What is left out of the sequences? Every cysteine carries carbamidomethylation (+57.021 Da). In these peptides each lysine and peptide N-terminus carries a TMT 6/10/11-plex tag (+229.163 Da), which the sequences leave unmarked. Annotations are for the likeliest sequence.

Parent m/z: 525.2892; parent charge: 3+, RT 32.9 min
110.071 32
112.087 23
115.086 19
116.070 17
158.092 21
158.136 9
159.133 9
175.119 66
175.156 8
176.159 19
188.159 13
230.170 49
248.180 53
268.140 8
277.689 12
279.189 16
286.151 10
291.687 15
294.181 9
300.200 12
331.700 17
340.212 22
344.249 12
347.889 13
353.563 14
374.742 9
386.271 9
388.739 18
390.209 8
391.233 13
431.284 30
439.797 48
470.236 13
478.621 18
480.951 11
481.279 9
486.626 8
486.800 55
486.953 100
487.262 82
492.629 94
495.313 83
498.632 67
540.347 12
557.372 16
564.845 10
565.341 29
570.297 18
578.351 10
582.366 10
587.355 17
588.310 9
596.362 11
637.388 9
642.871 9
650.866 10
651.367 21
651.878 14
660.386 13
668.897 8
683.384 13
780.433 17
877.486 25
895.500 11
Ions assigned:
112.09,R-NH3 immonium
158.09,y(1)-NH3
175.12,y(1)
230.17,intact tag
286.15,y(2)-NH3
291.69,b(3)-NH3++
300.20,b(3)++
340.21,b(4)-NH3++
386.27,b(1)
388.74,b(5)-NH3++
390.21,y(3)
470.24,y(4)-NH3
487.26,y(4)
492.63,precursor-H3PO4+++
495.31,b(7)-H3PO4++
570.30,y(5)-H3PO4
582.37,b(3)-NH3
587.36,b(9)-H3PO4++
683.38,y(6)-H3PO4
780.43,y(7)-H3PO4
877.49,y(8)-H3PO4
Candidates:
1) RGRPPLT(ph)PSQR (very strong)
Modifications: phosphorylation on T7; Chemical formula: C61[13C]4H114N22[15N]O20P; Error: +0.3 ppm; Intensity explained: 43%; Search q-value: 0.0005; Protein match: Histone-lysine N-methyltransferase 2B (KMT2B, Q9UMN6); Residues: 469-479; Species: Homo sapiens

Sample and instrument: Taxon: Homo sapiens. For digestion, trypsin was used. The instrument used was Q Exactive.